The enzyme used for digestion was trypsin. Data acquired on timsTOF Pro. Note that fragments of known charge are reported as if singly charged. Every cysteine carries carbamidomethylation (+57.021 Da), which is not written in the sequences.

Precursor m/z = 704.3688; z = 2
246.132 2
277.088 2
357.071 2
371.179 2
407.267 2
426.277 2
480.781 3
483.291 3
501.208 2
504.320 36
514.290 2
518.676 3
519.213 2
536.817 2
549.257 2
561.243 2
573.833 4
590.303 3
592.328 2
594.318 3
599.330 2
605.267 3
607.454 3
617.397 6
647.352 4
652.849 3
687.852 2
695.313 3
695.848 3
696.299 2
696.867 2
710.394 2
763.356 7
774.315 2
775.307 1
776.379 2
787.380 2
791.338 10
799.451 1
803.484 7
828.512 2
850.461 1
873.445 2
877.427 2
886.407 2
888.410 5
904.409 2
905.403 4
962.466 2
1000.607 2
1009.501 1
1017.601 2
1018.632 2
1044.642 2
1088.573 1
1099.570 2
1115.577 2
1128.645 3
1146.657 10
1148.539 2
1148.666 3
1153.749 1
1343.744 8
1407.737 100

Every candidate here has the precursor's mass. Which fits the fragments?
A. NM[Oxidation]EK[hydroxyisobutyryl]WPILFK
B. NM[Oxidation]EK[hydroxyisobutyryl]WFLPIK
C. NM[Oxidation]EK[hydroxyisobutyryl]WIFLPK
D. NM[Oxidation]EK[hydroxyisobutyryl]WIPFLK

Choose D, NM[Oxidation]EK[hydroxyisobutyryl]WIPFLK. Match counts for b and y ions: 9 for A, 9 for B, 10 for C and 12 for D.

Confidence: very likely
Fragment matches: y3 at 407.27, y4 at 504.32, y5 at 617.40, y6 at 803.48, y7 at 1017.60, y8 at 1146.66, y8(2+) at 573.83, y9(2+) at 647.35, b4 at 605.27, b5 at 791.34, b6 at 904.41, b8 at 1148.54, y8-H2O at 1128.65, b5-NH3 at 774.32, b6-H2O at 886.41, parent-NH3(2+) at 695.85, parent at 1407.74